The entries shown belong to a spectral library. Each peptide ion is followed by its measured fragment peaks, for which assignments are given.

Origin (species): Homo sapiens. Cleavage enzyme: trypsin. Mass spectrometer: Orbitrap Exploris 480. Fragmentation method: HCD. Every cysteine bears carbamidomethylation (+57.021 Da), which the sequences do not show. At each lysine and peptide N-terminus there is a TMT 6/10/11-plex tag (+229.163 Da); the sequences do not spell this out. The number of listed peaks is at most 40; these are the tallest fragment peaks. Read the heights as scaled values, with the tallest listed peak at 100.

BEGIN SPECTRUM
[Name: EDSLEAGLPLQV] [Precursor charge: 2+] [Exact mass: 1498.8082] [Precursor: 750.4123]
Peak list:
[110.071,5]
[120.081,7]
[136.076,4]
[183.113,7]
[183.149,27] int. LP-CO
[211.144,19] int. LP
[228.134,26] y2-H2O
[228.170,6]
[229.118,20] y2-NH3
[230.170,41] cleaved tag
[242.150,6] int. LQ
[246.146,14] y2
[339.203,18] int. PLQ
[359.217,6] b1
[376.276,4]
[402.202,3]
[439.254,3] y4-NH3
[456.283,11] y4
[466.233,2]
[474.241,15] b2
[543.264,3] b3-H2O
[561.272,14] b3
[634.378,2]
[646.362,9] a4
[674.355,14] b4
[709.927,3]
[721.408,11]
[775.398,7] a5
[785.389,2] b5-H2O
[803.399,37] b5
[846.442,4] a6
[874.435,28] b6
[903.456,4]
[913.448,5] b7-H2O
[930.446,6]
[931.456,100] b7
[1016.545,21] a8
[1026.529,2] b8-H2O
[1043.544,2]
[1044.538,29] b8
END SPECTRUM
How sure: very high, 99%

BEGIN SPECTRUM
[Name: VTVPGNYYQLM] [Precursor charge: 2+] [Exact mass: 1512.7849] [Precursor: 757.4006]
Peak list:
[110.071,22]
[119.049,3]
[120.081,26]
[133.043,4]
[136.076,100] Imm-Y
[150.058,9] y1
[181.096,5]
[197.129,4] int. VP
[214.155,3]
[230.170,31] cleaved tag
[248.181,9]
[263.142,4] y2
[269.124,13] int. PGN
[292.129,6] int. YQ
[299.140,4]
[301.244,4] a1
[329.239,10] b1
[376.276,16]
[387.168,4]
[404.194,4]
[430.286,25] b2
[460.226,4]
[473.332,6]
[480.772,4]
[481.274,6]
[485.328,4]
[501.359,9] a3
[511.341,7] b3-H2O
[529.354,58] b3
[550.231,5]
[574.261,7]
[683.428,8] b5
[769.477,4] a6
[797.471,34] b6
[798.473,36]
[932.546,5]
[933.539,7]
[960.533,11] b7
[961.539,22]
[1124.609,5]
END SPECTRUM
How sure: very high, 99%